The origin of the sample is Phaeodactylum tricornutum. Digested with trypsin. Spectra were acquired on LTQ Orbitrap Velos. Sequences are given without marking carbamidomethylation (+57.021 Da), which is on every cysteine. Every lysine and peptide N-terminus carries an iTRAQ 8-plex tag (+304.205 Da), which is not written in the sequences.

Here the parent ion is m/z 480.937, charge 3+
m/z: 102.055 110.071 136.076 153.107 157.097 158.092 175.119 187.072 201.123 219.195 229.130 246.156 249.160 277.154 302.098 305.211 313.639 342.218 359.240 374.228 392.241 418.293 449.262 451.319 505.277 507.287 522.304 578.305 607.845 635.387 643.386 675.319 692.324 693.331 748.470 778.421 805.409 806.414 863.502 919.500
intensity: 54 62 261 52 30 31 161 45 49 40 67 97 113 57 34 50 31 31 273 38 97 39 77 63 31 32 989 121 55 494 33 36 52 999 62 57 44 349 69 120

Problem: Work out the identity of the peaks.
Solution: 102.055 (Imm-E); 136.076 (Imm-Y); 158.092 (y(1)-NH3); 175.119 (y(1)); 187.072 (internal GE); 229.130 (y(2)-NH3); 246.156 (y(2)); 249.160 (internal LY-CO); 277.154 (internal LY); 302.098 (internal GEN(deam)); 305.211 (whole tag); 342.218 (y(3)-NH3); 359.240 (y(3)); 392.241 (b(1)); 449.262 (b(2)); 505.277 (y(4)-NH3); 522.304 (y(4)); 578.305 (b(3)); 635.387 (y(5)); 675.319 (b(4)-H2O); 693.331 (b(4)); 748.470 (y(6)); 778.421 (a(5)); 806.414 (b(5)); 863.502 (y(7)); 919.500 (b(6))

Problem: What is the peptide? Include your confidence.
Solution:
#1 SGEN(deam)LLYLAR, probability 99%

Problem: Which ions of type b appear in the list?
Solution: b1, b2, b3, b4, b5 and b6.